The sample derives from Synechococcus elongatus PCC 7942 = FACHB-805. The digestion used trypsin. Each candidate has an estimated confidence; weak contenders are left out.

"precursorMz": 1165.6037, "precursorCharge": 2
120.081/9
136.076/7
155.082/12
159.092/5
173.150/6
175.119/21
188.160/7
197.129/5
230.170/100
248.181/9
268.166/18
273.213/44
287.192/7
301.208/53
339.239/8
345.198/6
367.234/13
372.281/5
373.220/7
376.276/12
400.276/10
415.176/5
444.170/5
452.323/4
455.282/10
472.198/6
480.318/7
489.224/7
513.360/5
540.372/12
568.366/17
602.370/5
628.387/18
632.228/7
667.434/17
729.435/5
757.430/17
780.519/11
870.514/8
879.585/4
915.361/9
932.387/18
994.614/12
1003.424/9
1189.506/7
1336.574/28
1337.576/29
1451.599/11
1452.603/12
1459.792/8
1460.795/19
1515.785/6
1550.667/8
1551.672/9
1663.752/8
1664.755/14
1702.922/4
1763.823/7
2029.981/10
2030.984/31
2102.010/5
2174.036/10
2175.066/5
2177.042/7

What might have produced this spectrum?
[+229.1629]-APGLVLVDFWAPWC[+57.0215]GPC[+57.0215]R
ID confidence: 0.90

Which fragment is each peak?
y1 +R	175.119
y4 +GPC[+57.0215]	489.224
y7 +PWC[+57.0215]	932.387
y8 +A	1003.424
y9 +W	1189.506
y10 +F	1336.574
y11 +D	1451.599
y12 +V	1550.667
y13 +L	1663.752
y17	2029.981
b1 +[+229.1629]-A	301.208
b3 +PG	455.282
b4 +L	568.366
b5 +V	667.434
b6 +L	780.519
b7 +V	879.585
b8 +D	994.614
y3-NH3	415.176
y4-NH3	472.198
y5-NH3	632.228
y7-NH3	915.361
a1	273.213
a4	540.372
internal PG	155.082
internal PGL	268.166
internal PGLV	367.234
internal PWC[+57.0215]	444.170
internal PGLVL	480.318
immonium F	120.081
immonium W	159.092
cleaved tag	230.170
y10 M+1	1337.576
y11 M+1	1452.603
y12 M+1	1551.672
y13 M+1	1664.755

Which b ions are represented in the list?
b1, b3, b4, b5, b6, b7 and b8.